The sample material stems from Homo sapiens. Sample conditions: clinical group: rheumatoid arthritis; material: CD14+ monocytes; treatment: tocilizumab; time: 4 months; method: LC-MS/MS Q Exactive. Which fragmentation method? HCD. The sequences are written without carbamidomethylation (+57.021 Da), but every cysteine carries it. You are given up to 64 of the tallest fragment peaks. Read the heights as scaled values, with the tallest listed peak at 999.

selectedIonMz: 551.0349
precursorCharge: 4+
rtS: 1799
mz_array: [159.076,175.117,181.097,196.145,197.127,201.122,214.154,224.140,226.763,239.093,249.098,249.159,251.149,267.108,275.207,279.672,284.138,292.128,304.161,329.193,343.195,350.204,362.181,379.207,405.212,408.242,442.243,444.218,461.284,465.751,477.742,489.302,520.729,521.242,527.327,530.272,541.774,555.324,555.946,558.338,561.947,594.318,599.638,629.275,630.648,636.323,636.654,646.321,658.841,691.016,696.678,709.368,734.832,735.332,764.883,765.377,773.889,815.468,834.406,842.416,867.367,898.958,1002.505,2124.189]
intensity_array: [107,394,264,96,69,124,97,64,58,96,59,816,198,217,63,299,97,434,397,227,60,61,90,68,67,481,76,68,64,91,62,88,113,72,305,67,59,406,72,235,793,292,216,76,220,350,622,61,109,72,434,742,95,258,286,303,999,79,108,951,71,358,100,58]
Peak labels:
- 773.889: y12++
- 842.416: y13++
- 249.159: a2
- 561.947: y13+++
- 709.368: y11++
- 408.242: y6++
- 292.128: int. YQ
- 696.678: y16+++
- 304.161: y2
- 175.117: y1
- 898.958: y14++
- 636.323: b10++
- 765.377: y12-NH3++
- 594.318: y9++
- 764.883: y12-H2O++
- 267.108: int. HE
- 599.638: y14+++
- 251.149: int. LH
- 658.841: y10++
- 465.751: y7++
- 815.468: y6
- 379.207: int. QLH
- 405.212: b3
- 530.272: y8++
- 249.098: int. HE-H2O
Peptide: LYQLHETEKEDLIREER (99%)
Mods: none
Calculated monoisotopic mass: 2200.1124 Da
Error: -0.9 ppm
Protein match: U5 small nuclear ribonucleoprotein 200 kDa helicase (SNRNP200, O75643)
Protein's organism: Homo sapiens
Measured neutral mass: 2200.110 Da
Order not shown by the fragments: Y2-Q3, L12-E15